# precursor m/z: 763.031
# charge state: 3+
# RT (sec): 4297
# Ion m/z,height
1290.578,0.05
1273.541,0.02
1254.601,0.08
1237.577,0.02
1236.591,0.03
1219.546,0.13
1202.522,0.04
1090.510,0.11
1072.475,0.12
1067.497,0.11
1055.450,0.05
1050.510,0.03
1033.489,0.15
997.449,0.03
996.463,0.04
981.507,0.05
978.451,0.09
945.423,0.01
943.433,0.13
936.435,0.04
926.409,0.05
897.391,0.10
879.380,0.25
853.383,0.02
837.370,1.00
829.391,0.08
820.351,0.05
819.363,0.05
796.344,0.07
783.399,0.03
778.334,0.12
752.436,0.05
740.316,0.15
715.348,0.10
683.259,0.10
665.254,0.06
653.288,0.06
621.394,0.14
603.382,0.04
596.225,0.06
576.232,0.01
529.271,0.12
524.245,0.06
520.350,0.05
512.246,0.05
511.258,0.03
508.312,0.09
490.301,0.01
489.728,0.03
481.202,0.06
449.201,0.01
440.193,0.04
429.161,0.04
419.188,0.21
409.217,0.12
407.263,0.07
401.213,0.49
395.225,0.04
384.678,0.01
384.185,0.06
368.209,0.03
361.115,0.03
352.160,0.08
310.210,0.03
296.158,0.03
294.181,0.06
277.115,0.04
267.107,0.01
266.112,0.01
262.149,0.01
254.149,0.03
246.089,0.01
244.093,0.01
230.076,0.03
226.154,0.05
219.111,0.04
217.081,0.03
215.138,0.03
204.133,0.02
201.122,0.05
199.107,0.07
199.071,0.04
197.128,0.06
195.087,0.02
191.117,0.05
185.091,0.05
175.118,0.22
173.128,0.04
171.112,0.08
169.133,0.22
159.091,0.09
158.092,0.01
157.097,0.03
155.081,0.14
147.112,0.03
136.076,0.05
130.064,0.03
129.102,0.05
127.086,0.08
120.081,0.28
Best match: TPPVLIMNDSEGPVPSEDFSR
Match confidence: 99%
Modifications: none
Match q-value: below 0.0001
Source protein: Sal-like protein 4 (Sall4, Q8BX22)
Location: 93-113
Species: Mus musculus
Measured neutral mass: 2286.071 Da
Assigned peaks:
y1: 175.118
y2: 262.149
y3: 409.217
y4: 524.245
y5: 653.288
y6: 740.316
y7: 837.370
y7^2: 419.188
y8: 936.435
y9: 1033.489
y10: 1090.510
y11: 1219.546
y18^2: 996.463
b2: 199.107
b3: 296.158
b4: 395.225
b5: 508.312
b6: 621.394
b7: 752.436
b9: 981.507
b12: 1254.601
y1-17: 158.092
y7-18: 819.363
y7-17: 820.351
y11-17: 1202.522
b5-18: 490.301
b6-18: 603.382
b10-18: 1050.510
b12-18: 1236.591
b12-17: 1237.577
a2: 171.112
internal-GP-28: 127.086
internal-GP: 155.081
internal-PS-28: 157.097
internal-PV-28: 169.133
internal-PS: 185.091
internal-PV: 197.128
internal-SE-18: 199.071
internal-SE: 217.081
internal-ND: 230.076
internal-MN: 246.089
internal-GPV: 254.149
internal-PPV: 294.181
internal-PVL: 310.210
internal-MND: 361.115
internal-PPVL: 407.263
internal-PSED: 429.161
internal-PPVLI: 520.350
Imm-F: 120.081

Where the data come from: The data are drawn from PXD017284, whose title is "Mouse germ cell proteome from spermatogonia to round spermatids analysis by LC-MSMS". Sample source (organism): Mus musculus. Conditions of this sample: material: male germ cells; fraction: fraction 1. Protein cleavage by trypsin. Measured on Q Exactive HF (HCD).